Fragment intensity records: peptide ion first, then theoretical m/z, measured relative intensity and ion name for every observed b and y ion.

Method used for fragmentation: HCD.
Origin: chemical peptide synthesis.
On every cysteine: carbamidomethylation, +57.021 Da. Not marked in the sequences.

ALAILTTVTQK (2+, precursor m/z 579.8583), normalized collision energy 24
974.588 = 69 (y9) | 903.551 = 40 (y8) | 790.467 = 100 (y7) | 783.497 = 2 (b8) | 677.383 = 71 (y6) | 583.381 = 4 (b6) | 576.335 = 16 (y5) | 544.340 = 3 (y10^2+) | 487.798 = 11 (y9^2+) | 482.334 = 15 (b5)
475.287 = 7 (y4) | 452.279 = 4 (y8^2+) | 395.737 = 2 (y7^2+) | 376.219 = 12 (y3) | 369.250 = 40 (b4) | 275.171 = 2 (y2) | 256.166 = 58 (b3) | 185.128 = 43 (b2) | 147.113 = 3 (y1)

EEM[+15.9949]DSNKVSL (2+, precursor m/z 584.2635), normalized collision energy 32
949.393 = 16 (b8) | 909.435 = 14 (y8) | 762.399 = 14 (y7) | 647.372 = 9 (y6) | 446.297 = 8 (y4) | 259.092 = 10 (b2) | 219.134 = 100 (y2) | 132.102 = 46 (y1)

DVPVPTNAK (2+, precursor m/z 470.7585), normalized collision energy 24
726.414 = 45 (y7) | 629.362 = 5 (y6) | 530.293 = 78 (y5) | 411.224 = 1 (b4) | 363.711 = 100 (y7^2+) | 332.193 = 1 (y3) | 312.155 = 2 (b3) | 265.650 = 2 (y5^2+) | 215.103 = 12 (b2) | 147.113 = 1 (y1)